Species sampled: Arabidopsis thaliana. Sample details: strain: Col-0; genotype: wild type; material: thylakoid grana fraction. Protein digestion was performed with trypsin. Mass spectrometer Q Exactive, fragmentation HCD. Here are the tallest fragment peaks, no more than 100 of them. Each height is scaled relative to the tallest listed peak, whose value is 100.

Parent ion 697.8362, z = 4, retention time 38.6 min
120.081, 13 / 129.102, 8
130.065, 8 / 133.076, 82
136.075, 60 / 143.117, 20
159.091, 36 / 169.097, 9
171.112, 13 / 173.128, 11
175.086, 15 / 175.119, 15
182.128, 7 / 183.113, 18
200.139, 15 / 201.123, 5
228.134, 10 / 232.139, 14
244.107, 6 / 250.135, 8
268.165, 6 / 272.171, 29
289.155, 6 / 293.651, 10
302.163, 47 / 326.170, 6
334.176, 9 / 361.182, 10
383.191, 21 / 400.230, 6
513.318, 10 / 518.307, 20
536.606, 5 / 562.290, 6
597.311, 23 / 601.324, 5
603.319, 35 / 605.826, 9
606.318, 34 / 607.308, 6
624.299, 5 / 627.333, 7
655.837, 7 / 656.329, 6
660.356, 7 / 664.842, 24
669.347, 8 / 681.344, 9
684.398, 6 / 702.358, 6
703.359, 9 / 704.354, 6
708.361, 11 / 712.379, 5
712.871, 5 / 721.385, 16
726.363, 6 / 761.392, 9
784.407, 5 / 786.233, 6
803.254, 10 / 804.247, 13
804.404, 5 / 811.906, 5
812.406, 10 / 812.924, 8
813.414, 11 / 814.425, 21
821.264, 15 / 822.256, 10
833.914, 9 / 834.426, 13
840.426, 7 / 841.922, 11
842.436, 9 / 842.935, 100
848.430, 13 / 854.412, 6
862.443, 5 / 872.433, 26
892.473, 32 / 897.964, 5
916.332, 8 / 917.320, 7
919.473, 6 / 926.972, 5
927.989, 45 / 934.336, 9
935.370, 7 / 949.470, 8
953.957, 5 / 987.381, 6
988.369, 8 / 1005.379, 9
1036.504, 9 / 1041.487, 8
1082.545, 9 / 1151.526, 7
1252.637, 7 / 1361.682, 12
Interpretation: no confident match